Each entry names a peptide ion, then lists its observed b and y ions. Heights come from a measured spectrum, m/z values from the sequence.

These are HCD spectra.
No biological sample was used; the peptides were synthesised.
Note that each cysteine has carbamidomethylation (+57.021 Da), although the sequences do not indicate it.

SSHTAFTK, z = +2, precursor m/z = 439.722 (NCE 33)
147.113	100	y1
175.071	12	b2
248.160	62	y2
312.130	30	b3
352.690	63	y6²⁺
395.229	23	y3
396.206	21	y7²⁺
413.178	20	b4
466.266	19	y4
484.215	26	b5
567.314	60	y5
631.283	13	b6
704.373	20	y6

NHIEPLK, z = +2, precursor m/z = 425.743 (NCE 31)
147.113	76	y1
252.109	100	b2
260.197	13	y2
357.250	70	y3
365.193	43	b3
368.721	36	y6²⁺
486.292	11	y4
494.236	73	b4
591.289	19	b5
599.376	45	y5
704.373	8	b6
736.435	5	y6

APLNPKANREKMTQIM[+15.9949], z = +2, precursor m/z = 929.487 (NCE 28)
279.137	20	y2
396.224	30	b4
731.879	20	y12²⁺
788.900	30	y13²⁺
790.422	50	b14²⁺
845.442	20	y14²⁺
846.964	100	b15²⁺
893.969	10	y15²⁺
1237.603	10	y10
1462.750	20	y12

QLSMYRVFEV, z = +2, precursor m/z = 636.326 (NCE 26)
118.086	11	y1
242.150	23	b2
247.129	6	y2
329.182	3	b3
394.197	3	y3
577.787	8	b9²⁺
649.367	10	y5
779.387	4	b6
812.430	23	y6
878.455	5	b7
943.471	14	y7
1025.524	8	b8
1030.503	100	y8
1143.587	5	y9
1154.566	4	b9

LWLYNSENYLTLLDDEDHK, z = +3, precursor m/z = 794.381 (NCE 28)
147.113	2	y1
284.172	11	y2
300.171	100	b2
399.199	3	y3
413.255	19	b3
436.193	2	y7²⁺
492.735	3	y8²⁺
528.241	5	y4
543.259	3	y9²⁺
576.318	3	b4
599.801	2	y10²⁺
643.268	9	y5
681.333	1	y11²⁺
738.354	2	y12²⁺
758.295	26	y6
802.876	4	y13²⁺
846.392	11	y14²⁺
871.379	28	y7
903.413	23	y15²⁺
984.463	18	y8
984.945	41	y16²⁺
1020.479	4	b8
1041.487	51	y17²⁺
1085.511	31	y9
1134.526	2	y18²⁺
1183.542	4	b9
1198.595	13	y10
1361.658	4	y11
1475.701	4	y12
1604.744	1	y13

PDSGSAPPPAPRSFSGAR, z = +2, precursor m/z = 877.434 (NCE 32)
175.119	7	y1
213.087	2	b2
515.210	2	b6
620.333	22	y12²⁺
624.310	2	y6
655.852	2	y13²⁺
771.395	100	y16²⁺
828.908	2	y17²⁺
1142.607	2	y11
1239.659	2	y12
1579.750	2	b17

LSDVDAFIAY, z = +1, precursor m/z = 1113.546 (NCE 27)
182.081	1	y1
201.123	2	b2
253.118	6	y2
316.150	14	b3
366.202	3	y3
415.219	12	b4
513.271	4	y4
530.246	25	b5
584.308	1	y5
601.283	45	b6
748.351	100	b7
861.435	26	b8
932.472	10	b9

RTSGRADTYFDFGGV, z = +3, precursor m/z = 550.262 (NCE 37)
118.086	23	y1
175.108	17	y2
232.129	4	y3
279.659	2	b5²⁺
372.691	21	b7²⁺
423.215	3	b8²⁺
504.746	10	b9²⁺
578.281	8	b10²⁺
635.794	100	b11²⁺
709.328	5	b12²⁺
737.839	12	b13²⁺
766.350	10	b14²⁺

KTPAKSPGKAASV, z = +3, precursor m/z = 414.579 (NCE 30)
118.086	23	y1
205.118	28	y2
230.150	18	b2
307.187	9	b6²⁺
315.184	100	y7²⁺
347.193	2	y4
358.701	12	y8²⁺
384.224	30	b8²⁺
398.240	18	b4
422.748	11	y9²⁺
458.267	5	y10²⁺
475.287	7	y5
483.790	5	b10²⁺
506.793	77	y11²⁺
519.309	4	b11²⁺
526.335	18	b5
532.309	28	y6
557.317	25	y12²⁺
562.825	5	b12²⁺
613.367	4	b6
629.362	82	y7
716.394	32	y8
844.489	7	y9
915.526	5	y10

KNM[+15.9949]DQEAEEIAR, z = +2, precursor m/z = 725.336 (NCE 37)
175.119	81	y1
246.156	19	y2
359.240	38	y3
488.283	47	y4
617.325	25	y5
688.362	74	y6
817.405	73	y7
945.464	100	y8
1060.491	74	y9
1321.569	15	y11

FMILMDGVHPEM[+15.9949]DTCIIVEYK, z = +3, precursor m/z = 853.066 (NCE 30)
147.113	20	y1
279.116	100	b2
310.176	44	y2
392.200	35	b3
439.219	21	y3
538.287	32	y4
651.371	15	y5
757.349	7	y12²⁺
825.879	11	y13²⁺
903.924	15	y15²⁺
961.437	19	y16²⁺
1025.534	5	y8
1026.957	37	y17²⁺
1083.499	41	y18²⁺
1140.042	21	y19²⁺
1205.562	7	y20²⁺
1513.691	13	y12

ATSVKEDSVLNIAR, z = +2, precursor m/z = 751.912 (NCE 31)
173.092	20	b2
175.119	49	y1
246.156	20	y2
260.124	24	b3
359.193	13	b4
359.240	9	y3
473.283	24	y4
572.820	49	y10²⁺
586.367	29	y5
616.330	20	b6
622.354	9	y11²⁺
665.870	7	y12²⁺
685.436	13	y6
731.357	18	b7
772.468	47	y7
887.495	67	y8
1016.537	100	y9
1144.632	49	y10
1330.733	9	y12

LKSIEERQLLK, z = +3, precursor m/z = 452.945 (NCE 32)
147.113	58	y1
242.186	18	b2
260.197	20	y2
329.218	5	b3
373.281	2	y3
393.745	8	y6²⁺
458.267	11	y7²⁺
492.777	18	b8²⁺
514.809	15	y8²⁺
549.319	17	b9²⁺
558.325	100	y9²⁺
605.861	4	b10²⁺
622.372	49	y10²⁺
657.441	6	y5
786.483	12	y6
915.526	44	y7
984.547	5	b8
1028.610	8	y8
1097.631	6	b9
1115.642	14	y9

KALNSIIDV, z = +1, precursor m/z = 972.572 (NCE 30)
313.223	21	b3
427.266	20	b4
514.298	30	b5
627.382	100	b6
740.466	71	b7
855.493	52	b8